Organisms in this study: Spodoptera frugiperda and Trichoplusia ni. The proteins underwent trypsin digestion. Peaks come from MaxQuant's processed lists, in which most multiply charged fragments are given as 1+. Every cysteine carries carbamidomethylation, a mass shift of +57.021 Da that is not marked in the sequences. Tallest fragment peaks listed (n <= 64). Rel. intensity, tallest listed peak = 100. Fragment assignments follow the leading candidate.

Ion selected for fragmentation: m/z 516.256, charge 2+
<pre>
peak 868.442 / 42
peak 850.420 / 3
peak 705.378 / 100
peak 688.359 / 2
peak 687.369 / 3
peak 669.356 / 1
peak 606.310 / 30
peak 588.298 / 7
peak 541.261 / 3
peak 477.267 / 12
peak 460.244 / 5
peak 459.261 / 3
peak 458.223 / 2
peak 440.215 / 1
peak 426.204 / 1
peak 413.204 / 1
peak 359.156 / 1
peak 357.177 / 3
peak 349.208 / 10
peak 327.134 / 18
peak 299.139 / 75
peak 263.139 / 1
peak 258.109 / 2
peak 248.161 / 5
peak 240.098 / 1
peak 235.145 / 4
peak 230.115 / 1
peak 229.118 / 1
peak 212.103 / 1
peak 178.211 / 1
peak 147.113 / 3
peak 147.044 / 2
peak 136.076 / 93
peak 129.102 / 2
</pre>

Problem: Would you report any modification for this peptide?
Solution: None.

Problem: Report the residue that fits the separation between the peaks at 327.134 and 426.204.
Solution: The residue matching the gap of 99.070 is valine (V), residue mass 99.068.

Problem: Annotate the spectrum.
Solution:
* 147.11 = y1
* 248.16 = y2
* 349.21 = y3
* 477.27 = y4
* 606.31 = y5
* 705.38 = y6
* 868.44 = y7
* 327.13 = b2
* 426.20 = b3
* 129.10 = y1-H2O
* 459.26 = y4-H2O
* 460.24 = y4-NH3
* 588.30 = y5-H2O
* 687.37 = y6-H2O
* 299.14 = a2
* 212.10 = int QT-H2O
* 229.12 = int VE
* 230.12 = int QT
* 235.15 = int YV-CO
* 240.10 = int EQ-H2O
* 258.11 = int EQ
* 263.14 = int YV
* 357.18 = int VEQ
* 359.16 = int EQT
* 458.22 = int VEQT
* 136.08 = imm. Y

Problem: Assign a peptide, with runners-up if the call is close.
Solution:
#1 YYVEQTTK: 99%